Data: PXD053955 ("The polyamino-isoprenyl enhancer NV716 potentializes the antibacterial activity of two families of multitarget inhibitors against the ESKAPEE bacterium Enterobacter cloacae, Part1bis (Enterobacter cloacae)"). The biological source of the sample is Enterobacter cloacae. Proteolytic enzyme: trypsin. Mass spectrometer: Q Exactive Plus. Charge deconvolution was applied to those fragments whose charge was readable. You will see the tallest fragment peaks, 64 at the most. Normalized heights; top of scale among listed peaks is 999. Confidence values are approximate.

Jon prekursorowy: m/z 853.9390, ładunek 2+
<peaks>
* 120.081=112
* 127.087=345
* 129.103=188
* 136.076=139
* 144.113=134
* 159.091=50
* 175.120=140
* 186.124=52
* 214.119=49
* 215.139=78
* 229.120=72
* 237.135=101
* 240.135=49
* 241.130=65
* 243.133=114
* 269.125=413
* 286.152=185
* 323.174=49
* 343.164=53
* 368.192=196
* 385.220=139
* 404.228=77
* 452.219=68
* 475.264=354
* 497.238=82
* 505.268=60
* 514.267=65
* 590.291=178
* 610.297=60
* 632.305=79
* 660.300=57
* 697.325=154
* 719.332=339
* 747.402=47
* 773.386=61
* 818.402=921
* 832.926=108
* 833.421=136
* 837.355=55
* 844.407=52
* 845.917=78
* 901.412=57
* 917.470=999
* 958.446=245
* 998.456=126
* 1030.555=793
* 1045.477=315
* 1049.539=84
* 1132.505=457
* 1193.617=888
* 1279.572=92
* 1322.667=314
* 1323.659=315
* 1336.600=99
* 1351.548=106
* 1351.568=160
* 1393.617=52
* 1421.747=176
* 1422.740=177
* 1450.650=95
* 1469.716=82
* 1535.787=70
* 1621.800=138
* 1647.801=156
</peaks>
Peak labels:
136.076 → Y immonium
144.113 → a1
175.120 → y1
186.124 → internal NV-CO
214.119 → internal NV
229.120 → internal VE
269.125 → b2-NH3
286.152 → b2
343.164 → internal NVE
368.192 → b3-NH3
385.220 → b3
404.228 → y4
475.264 → y5
497.238 → b4-NH3
505.268 → internal VEYL
514.267 → b4
590.291 → y6
660.300 → b5-NH3
719.332 → y7
773.386 → b6-NH3
818.402 → y8
917.470 → y9
1030.555 → y10
1193.617 → y11
1322.667 → y12
1421.747 → y13
1422.740 → y13 isotope
1535.787 → y14
Top candidate: K[Carbamyl]NVEYLVVEDAGATR
Confidence in the match: 0.75
Alternative assignments: [Carbamyl]-KNVEYLVVEDAGATR 0.10
The peaks do not settle the modification site.
Source protein: Protein rof (TUM16652_28810, A0ABD0BS08) | Protein positions: 49-63 | Species: Enterobacter cloacae | Precursor neutral mass: 1705.863 Da